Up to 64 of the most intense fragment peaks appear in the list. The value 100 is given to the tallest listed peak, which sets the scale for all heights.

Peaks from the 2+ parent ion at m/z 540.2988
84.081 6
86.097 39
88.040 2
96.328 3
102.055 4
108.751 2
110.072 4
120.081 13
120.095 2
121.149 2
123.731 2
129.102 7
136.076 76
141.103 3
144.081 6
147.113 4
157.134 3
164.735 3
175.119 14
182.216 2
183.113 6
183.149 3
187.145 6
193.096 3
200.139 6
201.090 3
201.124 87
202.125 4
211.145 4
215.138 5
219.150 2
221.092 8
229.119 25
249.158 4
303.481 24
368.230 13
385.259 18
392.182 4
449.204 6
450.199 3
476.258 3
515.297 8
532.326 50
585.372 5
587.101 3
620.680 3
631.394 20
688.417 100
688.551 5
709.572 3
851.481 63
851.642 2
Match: DLYGVFPLR [0.99]
Chemical formula: C52H78N12O13; Theoretical neutral mass: 1078.5811 Da; Precursor error: +1.8 ppm; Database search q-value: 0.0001; Taxon: Drosophila melanogaster
Marked peaks: 688.42 (y6) | 201.12 (a2) | 136.08 (imm. Y) | 851.48 (y7) | 532.33 (y4) | 86.10 (imm. L/I) | 229.12 (b2) | 631.39 (y5) | 385.26 (y3) | 175.12 (y1) | 368.23 (y3-NH3) | 120.08 (imm. F) | 221.09 (internal YG) | 515.30 (y4-NH3) | 449.20 (b4) | 392.18 (b3) | 211.15 (internal PL) | 183.15 (internal PL-CO) | 193.10 (internal YG-CO) | 88.04 (a1)

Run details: Sample organism: Drosophila melanogaster. Experimental condition: material: cultured cells; medium: Schneider's Drosophila medium; time: 48 h. Cleaved with trypsin. Acquired on Q Exactive HF with HCD.